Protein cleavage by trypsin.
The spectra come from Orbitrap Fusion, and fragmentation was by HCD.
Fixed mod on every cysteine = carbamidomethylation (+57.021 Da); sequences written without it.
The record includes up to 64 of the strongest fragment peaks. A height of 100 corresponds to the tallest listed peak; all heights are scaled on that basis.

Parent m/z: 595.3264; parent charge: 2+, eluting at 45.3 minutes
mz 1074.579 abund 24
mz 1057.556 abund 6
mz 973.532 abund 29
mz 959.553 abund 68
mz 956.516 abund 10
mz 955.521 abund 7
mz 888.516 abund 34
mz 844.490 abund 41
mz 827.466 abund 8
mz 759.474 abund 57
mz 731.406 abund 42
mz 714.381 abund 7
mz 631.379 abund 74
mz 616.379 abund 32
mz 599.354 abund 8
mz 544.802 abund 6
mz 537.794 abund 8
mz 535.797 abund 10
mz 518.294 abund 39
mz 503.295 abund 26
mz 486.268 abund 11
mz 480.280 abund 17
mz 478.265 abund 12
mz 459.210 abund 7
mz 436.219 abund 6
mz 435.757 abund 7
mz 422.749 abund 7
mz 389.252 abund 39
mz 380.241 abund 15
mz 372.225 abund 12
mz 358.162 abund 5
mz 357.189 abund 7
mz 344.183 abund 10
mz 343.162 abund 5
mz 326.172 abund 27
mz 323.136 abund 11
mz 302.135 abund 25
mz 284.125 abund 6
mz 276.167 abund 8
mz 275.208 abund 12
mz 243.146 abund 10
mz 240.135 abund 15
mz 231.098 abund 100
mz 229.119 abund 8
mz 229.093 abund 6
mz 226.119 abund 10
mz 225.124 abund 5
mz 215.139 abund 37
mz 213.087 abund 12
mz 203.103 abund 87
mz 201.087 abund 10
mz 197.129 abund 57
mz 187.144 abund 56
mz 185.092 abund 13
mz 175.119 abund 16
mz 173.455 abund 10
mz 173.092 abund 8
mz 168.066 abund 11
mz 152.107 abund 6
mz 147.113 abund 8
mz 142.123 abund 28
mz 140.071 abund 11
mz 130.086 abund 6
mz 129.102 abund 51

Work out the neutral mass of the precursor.
1188.638 Da; that is (m/z − 1.00728) times 2.

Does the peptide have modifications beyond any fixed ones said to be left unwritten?
Negative.

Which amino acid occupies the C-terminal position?
R = arginine.

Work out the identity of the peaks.
175.119: y1 +R, 276.167: y2 +T, 389.252: y3 +L, 518.294: y4 +E, 631.379: y5 +L, 759.474: y6 +K, 380.241: y6^2+, 888.516: y7 +E, 959.553: y8 +A, 480.280: y8^2+, 544.802: y9^2+ +E, 231.098: b2 +TE, 302.135: b3 +A, 372.225: y3-NH3, 435.757: y7-H2O^2+, 535.797: y9-H2O^2+, 213.087: b2-H2O, 284.125: b3-H2O, 203.103: a2, 173.092: int EA-CO, 201.087: int EA

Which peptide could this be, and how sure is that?
TEAEKLELTR
Conf.: firm, 99%
Likely co-fragmented peptide: ITELDLNNKK, charge 2, m/z 594.34; its peaks: 147.113: y1, 215.139: b2, 275.208: y2, 344.183: b3, 503.295: y4, 616.379: y5, 731.406: y6, 844.490: y7, 973.532: y8, 1074.579: y9